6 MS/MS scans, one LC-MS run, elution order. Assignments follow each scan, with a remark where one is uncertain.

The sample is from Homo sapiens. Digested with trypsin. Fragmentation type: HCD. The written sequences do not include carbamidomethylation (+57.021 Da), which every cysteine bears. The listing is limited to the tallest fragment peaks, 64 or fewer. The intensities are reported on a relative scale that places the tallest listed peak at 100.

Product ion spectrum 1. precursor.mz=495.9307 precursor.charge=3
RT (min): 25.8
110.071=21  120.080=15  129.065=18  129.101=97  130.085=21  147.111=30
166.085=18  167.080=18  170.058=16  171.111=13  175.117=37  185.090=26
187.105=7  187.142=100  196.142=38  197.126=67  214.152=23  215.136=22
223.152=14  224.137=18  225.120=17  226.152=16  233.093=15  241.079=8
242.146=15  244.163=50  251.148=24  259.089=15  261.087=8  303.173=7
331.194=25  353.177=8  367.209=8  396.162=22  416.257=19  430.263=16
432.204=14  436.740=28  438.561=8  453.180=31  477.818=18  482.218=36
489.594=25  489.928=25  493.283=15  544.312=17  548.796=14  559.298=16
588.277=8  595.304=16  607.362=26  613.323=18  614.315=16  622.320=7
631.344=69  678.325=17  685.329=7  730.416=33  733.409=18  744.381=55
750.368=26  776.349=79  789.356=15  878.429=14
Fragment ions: 147.111 [y1 +K], 244.163 [y2 +P], 331.194 [y3 +S], 430.263 [y4 +V], 559.298 [y5 +E], 744.381 [y7 +GQ], 436.740 [y8^2+ +K], 493.283 [y9^2+ +L], 622.320 [y11^2+ +EE], 242.146 [b2 +QI], 129.101 [y1-H2O], 130.085 [y1-NH3], 226.152 [y2-H2O], 548.796 [y10-H2O^2+], 224.137 [b2-H2O], 225.120 [b2-NH3], 353.177 [b3-H2O], 482.218 [b4-H2O], 595.304 [b5-H2O], 214.152 [a2], 489.594 [precursor-H2O^3+], 489.928 [precursor-NH3^3+]
Possible sequences:
1. QIEELKGQEVSPK at M+1 [good]
Mods: none
Share of listed intensity explained: 37%

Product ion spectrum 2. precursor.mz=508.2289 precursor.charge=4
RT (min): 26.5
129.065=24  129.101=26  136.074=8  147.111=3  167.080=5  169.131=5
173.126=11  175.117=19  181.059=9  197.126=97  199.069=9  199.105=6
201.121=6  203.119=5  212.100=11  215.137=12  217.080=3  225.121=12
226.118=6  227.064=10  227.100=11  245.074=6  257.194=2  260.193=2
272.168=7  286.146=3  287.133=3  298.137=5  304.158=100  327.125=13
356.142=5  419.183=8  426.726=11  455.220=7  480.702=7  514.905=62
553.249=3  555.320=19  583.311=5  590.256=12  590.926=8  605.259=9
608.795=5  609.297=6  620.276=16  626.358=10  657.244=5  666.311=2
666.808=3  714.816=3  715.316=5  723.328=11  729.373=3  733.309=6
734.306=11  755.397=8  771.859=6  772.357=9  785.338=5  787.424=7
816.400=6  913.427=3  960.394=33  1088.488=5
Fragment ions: 175.117 [y1 +R], 304.158 [y2 +E], 419.183 [y3 +D], 605.259 [y4 +W], 734.306 [y5 +E], 960.394 [y7 +PE], 480.702 [y7^2+], 1088.488 [y8 +K], 608.795 [y9^2+ +K], 666.311 [y10^2+ +D], 723.328 [y11^2+ +N], 771.859 [y12^2+ +P], 514.905 [y12^3+], 553.249 [y13^3+ +D], 286.146 [y2-H2O], 287.133 [y2-NH3], 714.816 [y11-NH3^2+], 225.121 [b2-H2O], 215.137 [a2], 199.105 [internal PE-CO], 212.100 [internal PN], 217.080 [internal ED-CO], 227.064 [internal ED-H2O], 227.100 [internal PE], 245.074 [internal ED], 257.194 [internal KK], 327.125 [internal DPN], 356.142 [internal PEE], 455.220 [internal PNDK], 583.311 [internal PNDKK], 657.244 [internal PEEWD], 609.297 [y9^2+ iso1], 666.808 [y10^2+ iso1], 715.316 [y11-NH3^2+ iso1], 772.357 [y12^2+ iso1]
Possible sequences:
1. EIEDPNDKKPEEWDER at M+1 [fair]
2. EIEDPN(deam)DKKPEEWDER [speculative]
A deamidated peptide is hard to tell from a heavier isotope of the unmodified one.

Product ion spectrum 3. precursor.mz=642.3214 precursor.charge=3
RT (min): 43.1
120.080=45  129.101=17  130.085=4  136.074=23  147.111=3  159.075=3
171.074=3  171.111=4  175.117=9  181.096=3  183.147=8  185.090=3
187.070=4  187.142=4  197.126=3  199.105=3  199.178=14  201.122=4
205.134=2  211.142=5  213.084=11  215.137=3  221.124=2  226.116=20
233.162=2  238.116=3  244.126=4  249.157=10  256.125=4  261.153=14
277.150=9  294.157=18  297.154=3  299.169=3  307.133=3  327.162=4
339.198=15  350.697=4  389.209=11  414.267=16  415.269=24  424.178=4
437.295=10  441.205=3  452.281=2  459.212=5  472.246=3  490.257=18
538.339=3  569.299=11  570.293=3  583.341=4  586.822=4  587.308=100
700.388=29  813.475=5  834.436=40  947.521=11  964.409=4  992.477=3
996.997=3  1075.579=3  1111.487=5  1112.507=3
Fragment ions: 147.111 [y1 +K], 261.153 [y2 +N], 389.209 [y4 +GA], 490.257 [y5 +T], 587.308 [y6 +P], 294.157 [y6^2+], 700.388 [y7 +L], 350.697 [y7^2+], 813.475 [y8 +I], 277.150 [b2 +YL], 964.409 [b8], 1111.487 [b9 +F], 129.101 [y1-H2O], 130.085 [y1-NH3], 244.126 [y2-NH3], 472.246 [y5-H2O], 569.299 [y6-H2O], 249.157 [a2], 159.075 [internal TG], 171.111 [internal PT-CO], 181.096 [internal PT-H2O], 183.147 [internal LP-CO], 199.105 [internal PT], 211.142 [internal LP], 238.116 [internal PTG-H2O], 256.125 [internal PTG], 327.162 [internal PTGA], 441.205 [internal PTGAN], 120.080 [imm F], 136.074 [imm Y]
Possible sequences:
1. YLVQDTDEFILPTGANK at M+1 [fair]
2. YLVQ(deam)DTDEFILPTGANK [speculative]
A deamidated peptide is hard to tell from a heavier isotope of the unmodified one.

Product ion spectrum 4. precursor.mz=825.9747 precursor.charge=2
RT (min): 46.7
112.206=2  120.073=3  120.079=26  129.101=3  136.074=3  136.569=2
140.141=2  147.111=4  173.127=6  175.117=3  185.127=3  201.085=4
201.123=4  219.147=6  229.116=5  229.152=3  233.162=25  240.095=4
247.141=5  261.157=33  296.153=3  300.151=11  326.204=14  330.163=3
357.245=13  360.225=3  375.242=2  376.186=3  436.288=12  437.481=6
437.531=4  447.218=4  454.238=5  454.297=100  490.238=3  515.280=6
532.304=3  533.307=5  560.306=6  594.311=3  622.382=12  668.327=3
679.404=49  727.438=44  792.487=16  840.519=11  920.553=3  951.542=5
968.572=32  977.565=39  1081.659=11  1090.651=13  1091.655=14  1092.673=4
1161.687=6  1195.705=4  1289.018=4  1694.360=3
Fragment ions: 147.111 [y1 +K], 357.245 [y3 +PL], 454.297 [y4 +P], 622.382 [y6 +PA], 679.404 [y7 +G], 792.487 [y8 +I], 920.553 [y9 +Q], 977.565 [y10 +G], 1090.651 [y11 +L], 1161.687 [y12 +A], 261.157 [b2 +LF], 360.225 [b3 +V], 560.306 [b5 +EA], 129.101 [y1-H2O], 436.288 [y4-H2O], 233.162 [a2], 532.304 [a5], 185.127 [internal AL], 201.085 [internal EA], 201.123 [internal VE-CO], 219.147 [internal FV-CO], 229.116 [internal VE], 247.141 [internal FV], 300.151 [internal VEA], 447.218 [internal FVEA], 120.079 [imm F], 533.307 [a5 iso1], 1091.655 [y11 iso1]
Possible sequences:
1. LFVEALGQIGPAPPLK at M+1 [good]
Mods: none
Share of listed intensity explained: 68%

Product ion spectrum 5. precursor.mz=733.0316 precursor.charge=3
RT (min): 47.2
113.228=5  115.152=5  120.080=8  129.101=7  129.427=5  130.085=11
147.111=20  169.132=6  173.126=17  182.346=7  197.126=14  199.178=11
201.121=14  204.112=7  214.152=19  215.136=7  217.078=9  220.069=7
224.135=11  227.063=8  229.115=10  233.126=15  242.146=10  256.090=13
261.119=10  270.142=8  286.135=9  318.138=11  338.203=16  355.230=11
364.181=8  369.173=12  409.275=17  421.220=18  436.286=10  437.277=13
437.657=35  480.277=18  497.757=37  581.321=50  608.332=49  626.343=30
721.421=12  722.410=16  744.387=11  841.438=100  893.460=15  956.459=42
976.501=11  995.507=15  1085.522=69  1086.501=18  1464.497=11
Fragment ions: 147.111 [y1 +K], 197.126 [y3^2+ +FV], 480.277 [y4 +S], 581.321 [y5 +T], 744.387 [y6 +Y], 841.438 [y7 +P], 421.220 [y7^2+], 956.459 [y8 +D], 242.146 [b2 +QI], 355.230 [b3 +L], 626.343 [b6 +VGD], 129.101 [y1-H2O], 130.085 [y1-NH3], 364.181 [y6-NH3^2+], 224.135 [b2-H2O], 338.203 [b3-NH3], 436.286 [b4-H2O], 437.277 [b4-NH3], 608.332 [b6-H2O], 721.421 [b7-H2O], 722.410 [b7-NH3], 893.460 [b9-H2O], 995.507 [b10-NH3], 214.152 [a2], 173.126 [internal TV-CO], 201.121 [internal TV], 217.078 [internal DT], 229.115 [internal DI], 233.126 [internal PY-CO], 261.119 [internal PY], 286.135 [internal GDI], 120.080 [imm F]
Possible sequences:
1. QILVGDIGDTVEDPYTSFVK at M+1 [good]
Mods: none
Share of listed intensity explained: 67%

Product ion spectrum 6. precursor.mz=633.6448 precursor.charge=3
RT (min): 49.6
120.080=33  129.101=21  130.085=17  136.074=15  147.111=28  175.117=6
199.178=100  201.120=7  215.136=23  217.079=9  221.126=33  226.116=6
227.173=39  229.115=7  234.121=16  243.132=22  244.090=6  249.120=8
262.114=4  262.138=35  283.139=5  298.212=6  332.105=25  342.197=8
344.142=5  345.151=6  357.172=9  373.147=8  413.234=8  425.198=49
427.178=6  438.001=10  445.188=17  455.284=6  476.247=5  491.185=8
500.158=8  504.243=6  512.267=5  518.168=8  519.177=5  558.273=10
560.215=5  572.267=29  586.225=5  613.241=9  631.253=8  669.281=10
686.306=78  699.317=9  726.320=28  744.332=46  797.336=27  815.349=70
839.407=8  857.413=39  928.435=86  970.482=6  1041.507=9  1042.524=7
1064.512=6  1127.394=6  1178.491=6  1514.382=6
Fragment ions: 147.111 [y1 +K], 262.138 [y2 +D], 425.198 [y3 +Y], 572.267 [y4 +F], 686.306 [y5 +N], 815.349 [y6 +E], 928.435 [y7 +L], 1041.507 [y8 +I], 227.173 [b2 +LL], 298.212 [b3 +A], 413.234 [b4 +D], 744.332 [b7 +TDD], 857.413 [b8 +L], 129.101 [y1-H2O], 130.085 [y1-NH3], 669.281 [y5-NH3], 797.336 [y6-H2O], 726.320 [b7-H2O], 839.407 [b8-H2O], 199.178 [a2], 201.120 [internal DL-CO], 215.136 [internal LE-CO], 217.079 [internal DT], 229.115 [internal DL], 234.121 [internal NF-CO], 243.132 [internal LE], 244.090 [internal EN], 262.114 [internal NF], 332.105 [internal DTD], 342.197 [internal DLI], 344.142 [internal DDL], 357.172 [internal LEN], 445.188 [internal TDDL], 455.284 [internal DLIL], 504.243 [internal LENF], 120.080 [imm F], 136.074 [imm Y]
Possible sequences:
1. LLADTDDLILENFYDK at M+1 [good]
Mods: none
Share of listed intensity explained: 82%